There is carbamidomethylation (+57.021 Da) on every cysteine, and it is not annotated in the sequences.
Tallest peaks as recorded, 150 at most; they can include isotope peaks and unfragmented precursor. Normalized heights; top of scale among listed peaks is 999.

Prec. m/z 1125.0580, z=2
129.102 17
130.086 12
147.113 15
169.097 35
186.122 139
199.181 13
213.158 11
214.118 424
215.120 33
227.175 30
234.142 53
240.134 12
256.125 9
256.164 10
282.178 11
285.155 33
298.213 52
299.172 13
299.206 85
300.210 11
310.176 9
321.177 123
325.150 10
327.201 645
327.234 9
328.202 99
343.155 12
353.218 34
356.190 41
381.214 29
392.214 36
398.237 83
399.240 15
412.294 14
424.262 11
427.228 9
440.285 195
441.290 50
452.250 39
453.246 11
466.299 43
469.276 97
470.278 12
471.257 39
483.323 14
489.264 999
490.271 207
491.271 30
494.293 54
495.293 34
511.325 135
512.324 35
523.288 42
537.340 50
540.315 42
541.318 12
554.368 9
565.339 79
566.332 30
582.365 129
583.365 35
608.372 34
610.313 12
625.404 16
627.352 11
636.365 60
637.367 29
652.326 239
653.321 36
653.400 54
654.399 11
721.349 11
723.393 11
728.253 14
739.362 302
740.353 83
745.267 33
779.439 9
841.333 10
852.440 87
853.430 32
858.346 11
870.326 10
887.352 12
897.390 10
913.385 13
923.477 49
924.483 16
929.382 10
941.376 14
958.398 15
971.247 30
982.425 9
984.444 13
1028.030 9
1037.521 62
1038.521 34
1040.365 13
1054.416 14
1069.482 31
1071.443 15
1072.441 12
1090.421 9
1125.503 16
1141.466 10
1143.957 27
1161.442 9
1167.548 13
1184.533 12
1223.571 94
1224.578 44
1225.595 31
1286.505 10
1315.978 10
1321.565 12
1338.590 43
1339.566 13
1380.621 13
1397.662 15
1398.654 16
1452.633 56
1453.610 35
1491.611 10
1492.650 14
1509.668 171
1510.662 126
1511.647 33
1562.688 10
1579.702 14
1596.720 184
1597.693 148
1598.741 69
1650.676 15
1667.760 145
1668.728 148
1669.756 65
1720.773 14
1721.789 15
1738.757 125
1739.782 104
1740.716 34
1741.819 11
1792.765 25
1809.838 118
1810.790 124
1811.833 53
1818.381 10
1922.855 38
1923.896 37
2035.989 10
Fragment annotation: y1 +K 147.113, y2 +S 234.142, y3 +S 321.177, y4 +A 392.214, y5 +P 489.264, y6 +Y 652.326, y7 +S 739.362, y8 +L 852.440, y9 +A 923.477, y10 +N 1037.521, y12 +GE 1223.571, y13 +D 1338.590, y14 +N 1452.633, y15 +G 1509.668, y16 +S 1596.720, y17 +A 1667.760, y18 +A 1738.757, y19 +A 1809.838, y21 +LI 2035.989, b2 +NV 214.118, b3 +L 327.201, b4 +I 440.285, b5 +A 511.325, b6 +A 582.365, b7 +A 653.400, b15 1397.662, y1-H2O 129.102, y1-NH3 130.086, y5-H2O 471.257, y7-H2O 721.349, y13-NH3 1321.565, y15-NH3 1492.650, y16-NH3 1579.702, y18-H2O 1720.773, y19-NH3 1792.765, b3-NH3 310.176, b5-NH3 494.293, b6-NH3 565.339, b7-NH3 636.365, b8-NH3 723.393, b9-H2O 779.439, b15-NH3 1380.621, a2 186.122, a3 299.206, a6 554.368, a7 625.404, internal PA 169.097, internal LI-CO 199.181, internal VL 213.158, internal LI 227.175, internal IAA 256.164, internal LIA 298.213, internal NAL 299.172, b2 isotope 215.120, a3 isotope 300.210, b3 isotope 328.202, b4 isotope 441.290, y5 isotope 490.271, y5 2nd isotope 491.271, b5-NH3 isotope 495.293, b5 isotope 512.324, b6 isotope 583.365, b7-NH3 isotope 637.367, b7 isotope 654.399, y9 isotope 924.483, y10 isotope 1038.521, y12 isotope 1224.578, b15 isotope 1398.654, y15 isotope 1510.662, y18-H2O isotope 1721.789
Possible identities:
* NVLIAAASGNDGENALSYPASSK, high, 99%
Elemental formula: C95H153N27O36; Calculated mass: 2248.0972 Da; Matched intensity: 72%; Bonds covered: 20 of 22; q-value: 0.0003

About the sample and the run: The sample derives from Bacillus subtilis. Sample conditions: strain: NCIB3610. The peptides result from digestion with trypsin. The mass spectrometer was Q Exactive.